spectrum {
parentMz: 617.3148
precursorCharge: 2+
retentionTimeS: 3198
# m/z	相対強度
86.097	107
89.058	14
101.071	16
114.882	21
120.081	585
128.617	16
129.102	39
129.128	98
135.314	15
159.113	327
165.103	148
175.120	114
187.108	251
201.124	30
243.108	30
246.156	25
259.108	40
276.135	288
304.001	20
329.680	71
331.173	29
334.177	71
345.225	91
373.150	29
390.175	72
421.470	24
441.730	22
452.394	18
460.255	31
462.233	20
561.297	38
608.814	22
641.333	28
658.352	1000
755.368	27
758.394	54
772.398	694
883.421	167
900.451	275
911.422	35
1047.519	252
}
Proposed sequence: SVFQNPTDVAR [almost certain]
Molecular formula: C53H84N16O18
Share of listed intensity explained: 86%
Backbone bonds with an ion: 9 of 10
Measured neutral mass: 1232.615 Da
Order not fixed by the main ion series: S1-V2
Labelled peaks: 101.071 (imm. Q); 120.081 (imm. F); 159.113 (a2); 175.120 (y1); 187.108 (b2); 243.108 (internal QN); 246.156 (y2); 276.135 (internal FQ); 329.680 (y6 2+); 334.177 (b3); 345.225 (y3); 390.175 (internal FQN); 441.730 (y8-H2O 2+); 460.255 (y4); 462.233 (b4); 561.297 (y5); 641.333 (y6-NH3); 658.352 (y6); 755.368 (y7-NH3); 772.398 (y7); 883.421 (y8-NH3); 900.451 (y8); 1047.519 (y9)

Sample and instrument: The biological material was derived from Homo sapiens. Sample conditions: extract: MHC class I immunoprecipitated peptides. Protease treatment was omitted before the peptides were measured. The measurements were made on orbitrap.